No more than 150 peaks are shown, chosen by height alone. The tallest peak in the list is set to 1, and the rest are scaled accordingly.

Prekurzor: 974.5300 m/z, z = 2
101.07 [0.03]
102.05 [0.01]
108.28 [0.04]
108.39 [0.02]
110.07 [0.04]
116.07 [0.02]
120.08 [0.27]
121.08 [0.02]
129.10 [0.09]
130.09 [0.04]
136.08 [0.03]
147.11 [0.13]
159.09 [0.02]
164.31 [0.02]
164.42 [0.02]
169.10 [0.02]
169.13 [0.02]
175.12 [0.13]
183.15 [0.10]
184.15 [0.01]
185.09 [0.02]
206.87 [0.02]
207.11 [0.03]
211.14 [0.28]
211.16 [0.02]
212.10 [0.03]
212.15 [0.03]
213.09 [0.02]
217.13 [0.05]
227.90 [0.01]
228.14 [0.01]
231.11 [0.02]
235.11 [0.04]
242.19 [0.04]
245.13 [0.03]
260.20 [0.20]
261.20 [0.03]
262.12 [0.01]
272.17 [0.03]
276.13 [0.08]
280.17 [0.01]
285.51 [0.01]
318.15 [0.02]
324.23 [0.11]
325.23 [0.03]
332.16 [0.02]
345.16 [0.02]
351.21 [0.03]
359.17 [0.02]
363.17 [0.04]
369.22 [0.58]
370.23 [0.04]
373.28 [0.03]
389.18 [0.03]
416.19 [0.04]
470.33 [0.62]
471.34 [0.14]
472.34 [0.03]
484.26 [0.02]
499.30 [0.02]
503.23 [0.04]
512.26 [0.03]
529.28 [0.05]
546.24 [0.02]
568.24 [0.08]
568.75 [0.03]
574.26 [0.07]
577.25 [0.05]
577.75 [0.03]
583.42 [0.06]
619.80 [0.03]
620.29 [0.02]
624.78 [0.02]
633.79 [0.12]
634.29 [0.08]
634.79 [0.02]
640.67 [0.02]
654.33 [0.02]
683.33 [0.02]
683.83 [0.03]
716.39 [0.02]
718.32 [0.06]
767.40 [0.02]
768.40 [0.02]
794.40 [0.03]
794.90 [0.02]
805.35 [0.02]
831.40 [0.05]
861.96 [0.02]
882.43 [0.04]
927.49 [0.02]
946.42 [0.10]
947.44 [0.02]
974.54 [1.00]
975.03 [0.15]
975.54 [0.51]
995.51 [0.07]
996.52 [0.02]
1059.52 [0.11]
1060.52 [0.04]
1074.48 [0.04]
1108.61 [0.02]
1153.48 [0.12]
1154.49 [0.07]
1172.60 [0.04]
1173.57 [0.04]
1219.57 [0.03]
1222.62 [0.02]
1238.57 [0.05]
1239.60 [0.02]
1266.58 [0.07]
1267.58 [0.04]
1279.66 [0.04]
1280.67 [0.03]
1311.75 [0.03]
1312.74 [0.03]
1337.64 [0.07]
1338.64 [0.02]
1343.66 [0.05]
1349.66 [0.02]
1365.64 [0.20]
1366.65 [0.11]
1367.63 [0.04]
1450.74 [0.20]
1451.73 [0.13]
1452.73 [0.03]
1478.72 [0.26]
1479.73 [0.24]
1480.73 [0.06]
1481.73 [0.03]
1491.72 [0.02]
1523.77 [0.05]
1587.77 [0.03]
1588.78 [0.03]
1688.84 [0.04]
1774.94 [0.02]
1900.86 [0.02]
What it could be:
- EDRFQEFSNIVIPLIK, confident, 98%
PTMs: none | Theoretical neutral mass: 1947.0466 Da | Mass error: -0.6 ppm | Explained intensity: 42% | Species: Homo sapiens | Residues whose order the peaks leave open: E1-E6, F7-N9
Ion assignments: y1 147.11, y2 260.20, y3 373.28, y4 470.33, y5 583.42, b6 805.35, b9 1153.48, b9²⁺ 577.25, b10 1266.58, b10²⁺ 633.79, b11 1365.64, b11²⁺ 683.33, b12 1478.72, b14 1688.84, y1-H2O 129.10, y1-NH3 130.09, y2-H2O 242.19, b9-H2O²⁺ 568.24, b10-H2O²⁺ 624.78, a10 1238.57, a11 1337.64, a12 1450.74, int IPL 324.23, immonium Q 101.07, immonium F 120.08, immonium F 13C 121.08, y2 13C 261.20, int IPL 13C 325.23, y4 13C 471.34, y4 13C2 472.34, b9-H2O²⁺ 13C 568.75, b9²⁺ 13C 577.75, b10²⁺ 13C 634.29, b10²⁺ 13C2 634.79, b11²⁺ 13C 683.83, b9 13C 1154.49, b10 13C 1267.58, a11 13C 1338.64, b11 13C 1366.65, b12 13C 1479.73, b12 13C2 1480.73, b12 13C3 1481.73
Likely also present: GAFSPFGNIIDLSM[+15.9949]DPPR, 2+, precursor 975.48. Ions: y1 175.12, y2 272.17, b3 276.13, b4 363.17, y3 369.22, y7 831.40, y9 1059.52, y10 1172.60, y12 1343.66

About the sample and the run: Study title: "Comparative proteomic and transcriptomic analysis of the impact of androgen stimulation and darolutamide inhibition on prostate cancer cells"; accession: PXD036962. This sample is of Homo sapiens origin. Androgen-sensitive VCaP prostate cancer cells were stimulated with the synthetic androgen R1881 and treated with the AR antagonist darolutamide, and profiled by label-free proteomics at two time points. The study compares protein responses with transcript responses to androgen stimulation and AR inhibition. Sample conditions: strain: VCaP; material: prostate cancer cell line. Peptides were generated by digestion with trypsin. Fragmentation: HCD; instrument: Q Exactive Plus.